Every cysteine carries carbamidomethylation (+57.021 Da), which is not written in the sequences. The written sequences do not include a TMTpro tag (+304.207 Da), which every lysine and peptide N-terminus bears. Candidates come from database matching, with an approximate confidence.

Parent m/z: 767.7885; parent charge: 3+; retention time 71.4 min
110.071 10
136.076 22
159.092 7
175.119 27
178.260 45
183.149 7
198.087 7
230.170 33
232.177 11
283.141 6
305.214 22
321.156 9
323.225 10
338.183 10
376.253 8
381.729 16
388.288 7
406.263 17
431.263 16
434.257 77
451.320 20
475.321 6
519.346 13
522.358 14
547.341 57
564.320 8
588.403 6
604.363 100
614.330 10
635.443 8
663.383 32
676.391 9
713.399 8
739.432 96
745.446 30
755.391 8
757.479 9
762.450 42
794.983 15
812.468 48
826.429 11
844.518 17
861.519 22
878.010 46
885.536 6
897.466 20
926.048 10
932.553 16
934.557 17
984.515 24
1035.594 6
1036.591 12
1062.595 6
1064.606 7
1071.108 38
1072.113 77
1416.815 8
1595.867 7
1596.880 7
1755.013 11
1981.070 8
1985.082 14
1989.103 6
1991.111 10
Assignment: ELPLQKGDVVYIYR
Estimated probability: 99%
Modifications: only the fixed ones
Chemical formula: C95[13C]14H175N21[15N]4O28
Monoisotopic mass: 2300.3389 Da
Precursor mass error: +2.0 ppm
Intensity explained: 39%
Bond coverage: 11 of 13
From protein: Sorbin and SH3 domain-containing protein 1 (Sorbs1, Q62417)
Taxon: Mus musculus
Observed mass: 2300.344 Da
Fragment matches:
110.071 10 [?]
136.076 22 [Imm-Y]
159.092 7 [?]
175.119 27 [y1]
178.260 45 [?]
183.149 7 [?]
198.087 7 [?]
230.170 33 [?]
232.177 11 [?]
283.141 6 [?]
305.214 22 [whole tag]
321.156 9 [y2-NH3]
323.225 10 [?]
338.183 10 [y2]
376.253 8 [?]
381.729 16 [?]
388.288 7 [?]
406.263 17 [a1]
431.263 16 [?]
434.257 77 [b1]
451.320 20 [?]
475.321 6 [?]
519.346 13 [a2]
522.358 14 [?]
547.341 57 [b2]
564.320 8 [?]
588.403 6 [?]
604.363 100 [?]
614.330 10 [y4]
635.443 8 [?]
663.383 32 [?]
676.391 9 [?]
713.399 8 [y5]
739.432 96 [?]
745.446 30 [b8++]
755.391 8 [?]
757.479 9 [b4]
762.450 42 [?]
794.983 15 [b9++]
812.468 48 [y6]
826.429 11 [?]
844.518 17 [b10++]
861.519 22 [?]
878.010 46 [y12++]
885.536 6 [b5]
897.466 20 [?]
926.048 10 [b11++]
932.553 16 [?]
934.557 17 [y13++]
984.515 24 [y8]
1035.594 6 [?]
1036.591 12 [?]
1062.595 6 [?]
1064.606 7 [?]
1071.108 38 [?]
1072.113 77 [?]
1416.815 8 [y9]
1595.867 7 [?]
1596.880 7 [?]
1755.013 11 [y12]
1981.070 8 [?]
1985.082 14 [?]
1989.103 6 [?]
1991.111 10 [?]

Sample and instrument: The sample material stems from Mus musculus. Sample details: material: heart. Digested with trypsin. Precursors were fragmented using HCD; instrument: Orbitrap Fusion Lumos.